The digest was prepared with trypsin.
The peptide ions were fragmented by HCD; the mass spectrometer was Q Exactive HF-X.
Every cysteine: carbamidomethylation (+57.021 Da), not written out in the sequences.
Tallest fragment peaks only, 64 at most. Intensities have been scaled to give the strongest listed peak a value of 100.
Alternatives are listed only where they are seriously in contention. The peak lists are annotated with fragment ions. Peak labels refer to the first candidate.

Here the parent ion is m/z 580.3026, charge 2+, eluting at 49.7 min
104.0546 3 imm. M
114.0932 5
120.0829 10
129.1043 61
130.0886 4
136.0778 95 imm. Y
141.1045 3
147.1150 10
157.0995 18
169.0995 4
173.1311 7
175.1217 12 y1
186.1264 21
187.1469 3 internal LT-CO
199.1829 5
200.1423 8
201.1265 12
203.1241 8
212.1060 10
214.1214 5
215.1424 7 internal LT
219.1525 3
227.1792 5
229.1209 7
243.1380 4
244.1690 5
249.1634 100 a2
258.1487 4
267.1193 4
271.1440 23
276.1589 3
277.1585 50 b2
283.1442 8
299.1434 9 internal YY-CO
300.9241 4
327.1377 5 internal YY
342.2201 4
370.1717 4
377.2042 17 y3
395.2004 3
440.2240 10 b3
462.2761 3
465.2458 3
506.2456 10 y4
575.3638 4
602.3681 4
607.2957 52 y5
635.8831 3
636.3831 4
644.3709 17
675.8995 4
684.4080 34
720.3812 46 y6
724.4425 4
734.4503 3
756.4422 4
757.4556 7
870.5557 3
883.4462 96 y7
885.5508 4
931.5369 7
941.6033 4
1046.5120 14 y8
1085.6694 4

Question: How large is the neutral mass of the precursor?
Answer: Evaluating 2 × (m/z − 1.00728) gives 1158.591 Da.

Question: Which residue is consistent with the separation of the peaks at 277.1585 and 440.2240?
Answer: They sit 163.0655 apart, and that matches tyrosine (Y) (residue mass 163.0633).

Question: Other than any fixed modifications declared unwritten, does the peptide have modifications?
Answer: No, nothing to report.

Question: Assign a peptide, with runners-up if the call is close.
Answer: LYYLTEAMR (prob. 99%)
Probably mixed in: GVNVPNASIKLPGITEK, charge 3, m/z 579.68; its peaks: y1 147.1150, b2 157.0995, b3 271.1440, y2 276.1589, y6 644.3709, y7 757.4556, y8 885.5508, y10 1085.6694